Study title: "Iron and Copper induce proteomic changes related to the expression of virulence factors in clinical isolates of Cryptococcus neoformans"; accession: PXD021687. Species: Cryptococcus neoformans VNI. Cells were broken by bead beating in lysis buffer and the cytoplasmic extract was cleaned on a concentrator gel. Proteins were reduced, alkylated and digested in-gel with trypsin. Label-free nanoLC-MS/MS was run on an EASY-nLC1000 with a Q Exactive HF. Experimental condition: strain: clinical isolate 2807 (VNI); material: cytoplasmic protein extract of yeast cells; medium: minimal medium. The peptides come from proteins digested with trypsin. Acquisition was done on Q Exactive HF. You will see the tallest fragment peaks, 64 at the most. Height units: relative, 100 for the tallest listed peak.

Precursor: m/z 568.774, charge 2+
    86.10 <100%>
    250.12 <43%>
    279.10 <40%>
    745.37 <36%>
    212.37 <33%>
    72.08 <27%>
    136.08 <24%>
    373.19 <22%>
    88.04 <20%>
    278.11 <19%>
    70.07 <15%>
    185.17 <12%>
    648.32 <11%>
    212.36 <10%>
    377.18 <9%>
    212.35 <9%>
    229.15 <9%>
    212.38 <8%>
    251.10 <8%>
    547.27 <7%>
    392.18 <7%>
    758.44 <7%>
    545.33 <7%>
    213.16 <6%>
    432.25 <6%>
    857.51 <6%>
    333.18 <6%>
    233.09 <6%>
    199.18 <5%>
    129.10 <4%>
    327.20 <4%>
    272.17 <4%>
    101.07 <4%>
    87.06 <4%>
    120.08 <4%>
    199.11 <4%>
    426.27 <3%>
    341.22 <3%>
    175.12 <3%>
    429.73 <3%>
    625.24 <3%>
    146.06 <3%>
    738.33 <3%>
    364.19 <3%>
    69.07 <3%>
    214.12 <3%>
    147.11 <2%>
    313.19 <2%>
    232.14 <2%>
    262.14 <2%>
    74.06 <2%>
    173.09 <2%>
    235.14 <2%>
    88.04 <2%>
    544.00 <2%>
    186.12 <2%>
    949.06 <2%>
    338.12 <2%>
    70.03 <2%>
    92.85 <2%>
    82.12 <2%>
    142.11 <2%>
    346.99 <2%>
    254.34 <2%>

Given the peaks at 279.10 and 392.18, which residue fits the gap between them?
Taking the difference yields 113.08, in agreement with leucine or isoleucine (L/I), residue mass 113.08.

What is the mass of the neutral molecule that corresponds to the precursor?
The expression (m/z − 1.00728) × 2 evaluates to 1135.533 Da.

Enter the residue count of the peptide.
Residue count: 10.

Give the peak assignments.
175.12	y1
272.17	y2
547.27	y5
648.32	y6
745.37	y7
373.19	y7++
429.73	y8++
279.10	b2
392.18	b3
251.10	a2
364.19	a3
199.11	int(PT)
70.07	immonium P
74.06	immonium T
86.10	immonium L/I
88.04	immonium D
136.08	immonium Y

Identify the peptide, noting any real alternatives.
YDIPTGSMPR [very strong, 99%]
Likely interfering peptide: NYVNVIVADK [z=2] - y1 147.11, y2 262.14, b2 278.11, y3 333.18, b3 377.18, y4 432.25, y5 545.33, y7 758.44, y8 857.51